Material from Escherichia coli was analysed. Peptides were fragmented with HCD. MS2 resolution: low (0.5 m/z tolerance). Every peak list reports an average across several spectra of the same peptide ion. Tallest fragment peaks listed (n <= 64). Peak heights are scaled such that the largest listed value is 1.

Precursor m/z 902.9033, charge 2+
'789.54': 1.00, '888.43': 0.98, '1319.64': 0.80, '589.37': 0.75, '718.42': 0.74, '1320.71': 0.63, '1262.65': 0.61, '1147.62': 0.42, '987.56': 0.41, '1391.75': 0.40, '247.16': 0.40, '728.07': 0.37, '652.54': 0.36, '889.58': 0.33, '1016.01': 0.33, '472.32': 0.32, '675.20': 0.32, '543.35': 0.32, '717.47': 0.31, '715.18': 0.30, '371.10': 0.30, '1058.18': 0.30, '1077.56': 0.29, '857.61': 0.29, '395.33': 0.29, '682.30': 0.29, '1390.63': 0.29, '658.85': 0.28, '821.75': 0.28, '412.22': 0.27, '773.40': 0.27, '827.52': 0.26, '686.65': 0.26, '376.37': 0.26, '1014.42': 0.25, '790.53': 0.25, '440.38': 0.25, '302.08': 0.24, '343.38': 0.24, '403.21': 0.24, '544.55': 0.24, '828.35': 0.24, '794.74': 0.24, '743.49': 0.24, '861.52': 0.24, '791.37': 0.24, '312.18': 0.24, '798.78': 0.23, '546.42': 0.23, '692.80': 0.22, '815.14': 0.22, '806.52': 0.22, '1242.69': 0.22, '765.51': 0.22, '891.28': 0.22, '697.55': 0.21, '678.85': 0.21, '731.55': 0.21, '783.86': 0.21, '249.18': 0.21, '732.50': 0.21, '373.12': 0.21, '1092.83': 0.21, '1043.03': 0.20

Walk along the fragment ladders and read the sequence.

Precursor m/z 902.9033, charge 2+, neutral mass 1803.792 Da.

Reading the y ions from the C-terminus, with water plus a proton (19.018) as the start:
y2 247.16: +228.14 = possibly D + L/I, or E + V, or M + P, or N + N (order not shown)
y3 403.21: +156.05 = R
y4 589.37: +186.16 = W
y5 718.42: +129.05 = E
y6 789.54: +71.12 = A
y7 888.43: +98.89 = V
y8 987.56: +99.13 = V
y? 1147.62: +160.06 = possibly C + G (order not shown)
y? 1262.65: +115.03 = D
y? 1319.64: +56.99 = G
y? 1390.63: +70.99 = A
Gap from the last y ion to MH+: 414.17 = a gap, not read here

From these steps alone: [gap 414.17]AGD[gap 160.06]VVAEWR[gap 228.14].

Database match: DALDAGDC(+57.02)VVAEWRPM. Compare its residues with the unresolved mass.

414.17: DALD, 414.175 by calculation
160.06: C(+57.02), 160.031 by calculation
228.14: PM, 228.093 by calculation
Its calculated mass is 1803.792 Da, and the precursor gives 1803.792.

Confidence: very high
Fragment assignments: 247.16 y2+; 403.21 y3+; 589.37 y4+; 718.42 y5+; 789.54 y6+; 888.43 y7+; 987.56 y8+; 1147.62 y9+; 1262.65 y10+; 1319.64 y11+; 1390.63 y12+; 543.35 b6+; 790.53 y6+ iso1; 889.58 y7+ iso1; 1320.71 y11+ iso1